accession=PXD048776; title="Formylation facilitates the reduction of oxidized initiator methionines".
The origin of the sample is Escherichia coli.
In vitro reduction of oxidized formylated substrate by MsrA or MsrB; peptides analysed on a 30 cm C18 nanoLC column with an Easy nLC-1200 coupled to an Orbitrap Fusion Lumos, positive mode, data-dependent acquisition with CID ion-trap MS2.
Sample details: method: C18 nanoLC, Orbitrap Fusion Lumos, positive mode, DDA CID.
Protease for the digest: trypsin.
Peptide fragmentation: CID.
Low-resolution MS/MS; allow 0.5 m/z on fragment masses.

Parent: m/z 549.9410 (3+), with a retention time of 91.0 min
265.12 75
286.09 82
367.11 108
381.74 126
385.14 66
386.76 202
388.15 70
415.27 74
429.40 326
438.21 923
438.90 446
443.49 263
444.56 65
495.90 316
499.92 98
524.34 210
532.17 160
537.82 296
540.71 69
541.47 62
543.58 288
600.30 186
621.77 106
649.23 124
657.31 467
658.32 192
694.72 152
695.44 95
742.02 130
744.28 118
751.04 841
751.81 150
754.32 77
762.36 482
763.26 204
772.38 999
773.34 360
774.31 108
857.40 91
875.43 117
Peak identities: y5 600.30, y6 657.31, y7 772.38, y7(2+) 386.76, y8(2+) 443.49, y9(2+) 499.92, y12(2+) 621.77, b6 649.23, b7 762.36, b7(2+) 381.74, b8 875.43, b8(2+) 438.21, b9(2+) 495.90, b10(2+) 524.34, b14(2+) 751.04, y7-H2O 754.32, b3-H2O 388.15, b7-H2O 744.28, b8-H2O 857.40, b8-H2O(2+) 429.40, b14-H2O(2+) 742.02, y13(2+) or b13(2+) 694.72, y6 iso1 658.32, b7 iso1 763.26, y7 iso1 773.34
Candidates:
1. EEFGGELIDGGPWLK via the M+1 peak - 90%
Modified residues: none
Precursor neutral mass: 1646.801 Da (M+1 peak)